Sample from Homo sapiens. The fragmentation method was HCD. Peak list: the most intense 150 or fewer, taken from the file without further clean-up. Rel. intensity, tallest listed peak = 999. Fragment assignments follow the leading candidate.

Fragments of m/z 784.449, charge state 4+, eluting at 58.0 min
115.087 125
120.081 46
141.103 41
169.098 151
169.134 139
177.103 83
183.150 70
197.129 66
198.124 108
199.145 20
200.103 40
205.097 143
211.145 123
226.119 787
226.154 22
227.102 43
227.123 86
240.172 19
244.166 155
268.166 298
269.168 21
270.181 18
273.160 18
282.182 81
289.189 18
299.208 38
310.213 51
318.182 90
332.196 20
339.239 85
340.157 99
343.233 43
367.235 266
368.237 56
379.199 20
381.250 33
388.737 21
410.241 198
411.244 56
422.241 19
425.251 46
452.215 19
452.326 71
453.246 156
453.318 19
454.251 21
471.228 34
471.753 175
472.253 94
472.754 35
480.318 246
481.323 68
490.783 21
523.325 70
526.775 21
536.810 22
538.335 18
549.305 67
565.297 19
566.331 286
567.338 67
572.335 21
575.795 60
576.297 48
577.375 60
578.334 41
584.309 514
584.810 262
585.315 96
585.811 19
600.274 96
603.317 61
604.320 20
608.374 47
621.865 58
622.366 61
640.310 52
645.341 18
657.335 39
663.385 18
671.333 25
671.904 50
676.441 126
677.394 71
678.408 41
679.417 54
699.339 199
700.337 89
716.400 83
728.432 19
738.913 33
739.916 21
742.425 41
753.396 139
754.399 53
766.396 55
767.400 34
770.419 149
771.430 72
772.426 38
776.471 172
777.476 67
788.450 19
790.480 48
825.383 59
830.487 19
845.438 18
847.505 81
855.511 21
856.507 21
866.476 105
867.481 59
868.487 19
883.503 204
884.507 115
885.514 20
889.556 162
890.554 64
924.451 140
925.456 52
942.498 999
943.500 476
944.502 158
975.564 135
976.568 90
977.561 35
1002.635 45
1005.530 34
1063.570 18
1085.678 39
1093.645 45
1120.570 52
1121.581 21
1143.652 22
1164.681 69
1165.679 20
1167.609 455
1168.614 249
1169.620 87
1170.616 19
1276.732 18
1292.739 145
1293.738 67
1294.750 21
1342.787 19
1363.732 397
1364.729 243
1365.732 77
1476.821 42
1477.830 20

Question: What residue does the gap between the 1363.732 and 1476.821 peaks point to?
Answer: With a residue mass of 113.084, leucine or isoleucine (L/I) matches the gap of 113.089.

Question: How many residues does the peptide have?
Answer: Peptide length = 29 residues.

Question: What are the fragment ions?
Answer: y2 = 244.166, y3 = 343.233, y5 = 603.317, y6 = 716.400, y7 = 845.438, y8 = 942.498, y8++ = 471.753, y10 = 1167.609, y10++ = 584.309, y12 = 1363.732, y13 = 1476.821, y13++ = 738.913, y14++ = 788.450, b2 = 205.097, b3 = 318.182, b6 = 657.335, b7 = 770.419, b8 = 883.503, b10 = 1093.645, b11 = 1164.681, b12 = 1292.739, y2-H2O = 226.154, y9-H2O++ = 526.775, y10-NH3++ = 575.795, b6-NH3 = 640.310, b7-NH3 = 753.396, b8-NH3 = 866.476, a2 = 177.103, a7 = 742.425, a8 = 855.511, PA-CO internal = 141.103, PA internal = 169.098, PV-CO internal = 169.134, LP-CO internal = 183.150, PV internal = 197.129, PQ-CO internal = 198.124, VV internal = 199.145, AQ internal = 200.103, LP internal = 211.145, PQ internal = 226.119, PE internal = 227.102, PAV internal = 268.166, AVV internal = 270.181, PLA internal = 282.182, VLP internal = 310.213, PAVV internal = 367.235, PLAQ internal = 410.241, PVPQ internal = 422.241, PQPE internal = 452.215, LPQN internal = 453.246, PEIM internal = 471.228, PAVVL internal = 480.318, PQPEI internal = 565.297, PQNIL internal = 566.331, PAVVLP internal = 577.375, PLAQPA internal = 578.334, PEIME internal = 600.274, PQNILP internal = 663.385, PEIMEV internal = 699.339, F immonium = 120.081, PQ internal M+1 = 227.123, PAV internal M+1 = 269.168, PAVV internal M+1 = 368.237, PLAQ internal M+1 = 411.244, LPQN internal M+1 = 454.251, y8++ M+1 = 472.253, y8++ M+2 = 472.754, PAVVL internal M+1 = 481.323, PQNIL internal M+1 = 567.338, y10-NH3++ M+1 = 576.297, y10++ M+1 = 584.810, y10++ M+2 = 585.315, y5 M+1 = 604.320, PEIMEV internal M+1 = 700.337, b7-NH3 M+1 = 754.399, b8-NH3 M+1 = 867.481, b8-NH3 M+2 = 868.487, b8 M+1 = 884.507, b8 M+2 = 885.514, y8 M+1 = 943.500, y8 M+2 = 944.502, b11 M+1 = 1165.679, y10 M+1 = 1168.614, y10 M+2 = 1169.620, y10 M+3 = 1170.616, b12 M+1 = 1293.738, b12 M+2 = 1294.750, y12 M+1 = 1364.729, y12 M+2 = 1365.732, y13 M+1 = 1477.830

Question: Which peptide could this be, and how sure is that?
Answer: GFLPQNILPLAQPAVVLPVPQPEIMEVPK [99%]

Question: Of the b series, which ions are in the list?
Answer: b2, b3, b6, b7, b8, b10, b11 and b12.

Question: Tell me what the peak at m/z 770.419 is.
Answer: The identity of the m/z 770.419 peak is b7: the first 7 residues (GFLPQNI), charge 1+.

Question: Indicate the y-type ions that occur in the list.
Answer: y2, y3, y5, y6, y7, y8, y10, y12, y13 and y14.